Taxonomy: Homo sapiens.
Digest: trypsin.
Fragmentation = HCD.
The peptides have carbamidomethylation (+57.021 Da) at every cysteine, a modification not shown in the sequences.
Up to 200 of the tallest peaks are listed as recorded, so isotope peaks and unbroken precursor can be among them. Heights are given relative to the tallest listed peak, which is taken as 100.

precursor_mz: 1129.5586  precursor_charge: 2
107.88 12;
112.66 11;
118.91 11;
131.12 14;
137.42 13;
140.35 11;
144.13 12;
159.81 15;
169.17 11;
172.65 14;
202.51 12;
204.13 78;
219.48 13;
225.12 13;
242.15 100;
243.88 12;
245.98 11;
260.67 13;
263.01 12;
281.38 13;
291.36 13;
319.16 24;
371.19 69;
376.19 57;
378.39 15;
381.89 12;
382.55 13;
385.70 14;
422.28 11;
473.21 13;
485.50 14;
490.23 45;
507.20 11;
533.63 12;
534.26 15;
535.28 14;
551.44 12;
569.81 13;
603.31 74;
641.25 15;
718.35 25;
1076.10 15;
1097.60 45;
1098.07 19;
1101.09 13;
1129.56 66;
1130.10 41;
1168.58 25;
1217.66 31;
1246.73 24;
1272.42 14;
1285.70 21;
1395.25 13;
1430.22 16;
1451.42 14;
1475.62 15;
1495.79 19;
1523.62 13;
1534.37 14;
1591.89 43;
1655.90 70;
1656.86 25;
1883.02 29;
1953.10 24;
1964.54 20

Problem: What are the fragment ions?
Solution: 204.13 (y2 +GK) | 319.16 (y3 +D) | 376.19 (y4 +G) | 490.23 (y5 +N) | 603.31 (y6 +L) | 718.35 (y7 +D) | 242.15 (b2 +LQ) | 371.19 (b3 +E) | 534.26 (b4 +Y) | 225.12 (b2-NH3) | 1129.56 (precursor²⁺)

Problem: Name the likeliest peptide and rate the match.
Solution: LQEYTQTILRM[+15.9949]FDLNGDGK (confident, 99%)

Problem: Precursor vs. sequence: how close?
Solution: The calculated m/z equals 1129.5597; accordingly, the error equals -1.0 ppm.

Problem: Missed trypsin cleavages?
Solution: Missed cleavages: 1; C-terminal to R10.